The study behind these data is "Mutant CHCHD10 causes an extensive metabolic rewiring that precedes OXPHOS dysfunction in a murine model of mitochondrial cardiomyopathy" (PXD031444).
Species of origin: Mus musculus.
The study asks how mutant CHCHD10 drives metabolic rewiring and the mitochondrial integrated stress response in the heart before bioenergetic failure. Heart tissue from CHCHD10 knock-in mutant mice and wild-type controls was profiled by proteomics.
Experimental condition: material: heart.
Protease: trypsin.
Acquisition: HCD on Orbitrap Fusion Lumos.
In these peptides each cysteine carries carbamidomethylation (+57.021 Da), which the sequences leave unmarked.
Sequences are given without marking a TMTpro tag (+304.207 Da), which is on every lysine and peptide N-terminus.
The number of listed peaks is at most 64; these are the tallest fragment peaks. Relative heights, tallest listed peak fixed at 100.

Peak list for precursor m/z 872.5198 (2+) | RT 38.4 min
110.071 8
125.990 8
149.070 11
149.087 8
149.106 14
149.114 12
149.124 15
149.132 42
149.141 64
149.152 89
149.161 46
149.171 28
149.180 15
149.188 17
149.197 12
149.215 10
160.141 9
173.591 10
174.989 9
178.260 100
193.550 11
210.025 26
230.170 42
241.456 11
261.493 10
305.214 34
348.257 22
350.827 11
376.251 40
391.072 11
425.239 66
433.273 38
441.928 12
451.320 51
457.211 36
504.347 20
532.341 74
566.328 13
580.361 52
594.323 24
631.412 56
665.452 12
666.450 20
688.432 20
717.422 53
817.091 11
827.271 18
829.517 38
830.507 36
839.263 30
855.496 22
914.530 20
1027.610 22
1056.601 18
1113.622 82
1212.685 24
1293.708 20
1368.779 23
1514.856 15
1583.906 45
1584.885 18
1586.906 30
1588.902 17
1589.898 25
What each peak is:
1113.62	y7
532.34	b3
631.41	b4
717.42	y3
580.36	y2
451.32	y1
376.25	b1
433.27	b2
830.51	y4
305.21	tag ion
1212.69	y8
1368.78	y10
1027.61	b8
348.26	a1
504.35	a3
688.43	b5
914.53	b7
1293.71	b10
1056.60	y6
110.07	imm. H
Potential peptides:
1) AGVVGPELHEK (near certain)
Mass error: +4.3 ppm | Share of listed intensity explained: 40% | Source protein: Plectin (Plec, Q9QXS1) | Protein positions: 3559-3569 | Species: Mus musculus | Order taken from the database: P6-E7